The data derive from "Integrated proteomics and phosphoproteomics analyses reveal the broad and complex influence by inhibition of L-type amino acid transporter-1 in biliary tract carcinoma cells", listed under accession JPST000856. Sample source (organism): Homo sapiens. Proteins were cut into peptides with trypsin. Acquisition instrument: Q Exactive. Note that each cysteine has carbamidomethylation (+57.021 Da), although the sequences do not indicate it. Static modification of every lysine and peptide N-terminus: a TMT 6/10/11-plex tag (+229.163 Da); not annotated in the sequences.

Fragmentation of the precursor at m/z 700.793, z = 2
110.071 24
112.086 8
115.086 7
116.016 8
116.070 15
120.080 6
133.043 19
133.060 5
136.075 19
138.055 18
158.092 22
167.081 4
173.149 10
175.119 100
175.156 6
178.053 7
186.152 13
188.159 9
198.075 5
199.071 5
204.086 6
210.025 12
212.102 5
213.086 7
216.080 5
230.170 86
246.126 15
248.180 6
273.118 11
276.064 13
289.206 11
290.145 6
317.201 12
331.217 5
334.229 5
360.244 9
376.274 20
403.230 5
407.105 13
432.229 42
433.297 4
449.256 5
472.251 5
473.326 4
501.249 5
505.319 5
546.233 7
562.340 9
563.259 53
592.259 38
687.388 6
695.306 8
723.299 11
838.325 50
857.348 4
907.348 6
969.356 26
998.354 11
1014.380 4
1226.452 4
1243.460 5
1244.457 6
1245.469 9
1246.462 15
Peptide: SN[Deamidated]CMDCLDR (99%)
PTMs: deamidation on N2; Chemical formula: C50[13C]4H90N15[15N]O21S3; Calculated mass: 1399.5733 Da; Intensity explained: 61%; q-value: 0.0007; Protein: Phosphatidylinositol-3-phosphatase SAC1 (SACM1L, Q9NTJ5); Position in protein: 387-395; Observed mass: 1399.571 Da; Stretches of unproven order: none
Ion assignments: y(1) at 175.119; whole tag at 230.170; y(4) at 563.259; b(5) at 838.325; b(2) at 432.229; b(3) at 592.259; y(7) at 969.356; y(1)-NH3 at 158.092; Imm-C(cam) at 133.043; int(N[Deamidated]CM) at 407.105; int(N[Deamidated]C) at 276.064; b(1) at 317.201; b(4) at 723.299; y(2)-NH3 at 273.118; b(6) at 998.354; a(1) at 289.206; a(4) at 695.306; Imm-R-NH3 at 112.086; y(4)-NH3 at 546.233; y(2) at 290.145; y(3) at 403.230